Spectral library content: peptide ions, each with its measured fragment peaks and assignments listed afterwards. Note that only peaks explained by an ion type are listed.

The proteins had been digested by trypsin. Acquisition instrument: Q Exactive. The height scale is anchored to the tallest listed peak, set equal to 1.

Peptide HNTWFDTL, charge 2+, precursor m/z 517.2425
110.072   0.659 Imm-H
120.081   1.000 Imm-F
132.102   0.470 y1
159.092   0.220 Imm-W
189.087   0.112 internal-DT-28
199.072   0.065 internal-DT-18
215.139   0.270 y2-18
216.098   0.082 internal-NT
217.082   0.153 internal-DT
233.150   0.391 y2
235.083   0.109 b2-17
252.109   0.629 b2
263.103   0.142 internal-FD
270.120   0.075 b4^2+
288.135   0.069 internal-TW
330.166   0.185 y3-18
335.147   0.071 b3-18
353.157   0.289 b3
511.240   0.112 a4
521.226   0.088 b4-18
539.236   0.241 b4
658.312   0.066 a5
686.305   0.121 b5
783.321   0.069 b6-18
801.330   0.256 b6
884.369   0.062 b7-18
Match confidence: high

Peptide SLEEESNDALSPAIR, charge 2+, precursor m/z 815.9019
102.056   0.129 Imm-E
173.129   1.000 a2
175.119   0.320 y1
201.124   0.630 b2
215.140   0.073 internal-LE-28
231.097   0.071 internal-EE-28
241.082   0.209 internal-EE-18
243.134   0.062 internal-LE
259.092   0.256 internal-EE
288.202   0.057 y2
312.156   0.069 b3-18
330.166   0.211 b3
370.124   0.084 internal-EEE-18
388.137   0.100 internal-EEE
439.268   0.093 y4-17
456.294   0.649 y4
459.211   0.107 b4
543.326   0.770 y5
588.253   0.059 b5
656.412   0.315 y6
727.449   0.428 y7
842.474   0.242 y8
956.517   0.266 y9
1026.528   0.059 y10-17
1043.551   0.563 y10
1172.590   0.302 y11
1301.637   0.229 y12
1430.677   0.106 y13
Match confidence: high